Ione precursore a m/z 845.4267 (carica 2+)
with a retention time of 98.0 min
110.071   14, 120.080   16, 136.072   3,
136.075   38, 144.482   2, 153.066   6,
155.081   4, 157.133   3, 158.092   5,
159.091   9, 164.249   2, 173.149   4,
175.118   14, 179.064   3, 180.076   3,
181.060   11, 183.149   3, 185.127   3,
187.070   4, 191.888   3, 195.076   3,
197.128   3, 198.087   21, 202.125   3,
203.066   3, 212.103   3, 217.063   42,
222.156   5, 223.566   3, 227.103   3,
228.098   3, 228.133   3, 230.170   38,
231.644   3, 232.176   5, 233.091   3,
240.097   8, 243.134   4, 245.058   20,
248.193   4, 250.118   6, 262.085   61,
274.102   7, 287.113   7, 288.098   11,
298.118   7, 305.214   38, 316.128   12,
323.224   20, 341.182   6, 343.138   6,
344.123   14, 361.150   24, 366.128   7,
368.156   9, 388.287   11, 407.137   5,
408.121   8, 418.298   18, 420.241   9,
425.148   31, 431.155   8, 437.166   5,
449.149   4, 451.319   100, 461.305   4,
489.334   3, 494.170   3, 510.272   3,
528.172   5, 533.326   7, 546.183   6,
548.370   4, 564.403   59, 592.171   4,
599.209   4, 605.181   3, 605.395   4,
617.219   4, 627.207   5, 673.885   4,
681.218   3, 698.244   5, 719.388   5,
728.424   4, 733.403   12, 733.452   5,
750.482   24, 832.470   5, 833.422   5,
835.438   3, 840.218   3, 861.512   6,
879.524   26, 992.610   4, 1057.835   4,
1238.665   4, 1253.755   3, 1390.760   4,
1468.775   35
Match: M[Oxidation]NYSDAIEWLK[TMTpro] [firm, 99%]
Chemical formula: C70[13C]7H117N15[15N]2O23S; Calculated monoisotopic mass: 1688.8404 Da; Precursor error: -0.9 ppm; Backbone bonds with an ion: 8 of 10; Protein's organism: Mus musculus; Residues whose order the peaks leave open: M1-N2, S4-D5
Interpreted peaks: {"immonium Y": 136.08, "immonium W": 159.09, "b2-CH4SO": 198.09, "b2-NH3": 245.06, "b2": 262.09, "SDA internal": 274.10, "tag ion": 305.21, "b3-CH4SO": 361.15, "YSD internal": 366.13, "b3-H2O": 407.14, "b3-NH3": 408.12, "b3": 425.15, "YSDA internal": 437.17, "y1": 451.32, "b4-H2O": 494.17, "y2": 564.40, "a5": 599.21, "b5": 627.21, "b6-NH3": 681.22, "b6": 698.24, "y3-NH3": 733.45, "y3": 750.48, "y4-H2O": 861.51, "y4": 879.52, "y5": 992.61}

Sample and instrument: The sample was prepared from Mus musculus. Sample details: material: chondrocytes; extract: total protein (unenriched); fraction: 09. Digestion protease: trypsin. The instrument used was Orbitrap Fusion Lumos.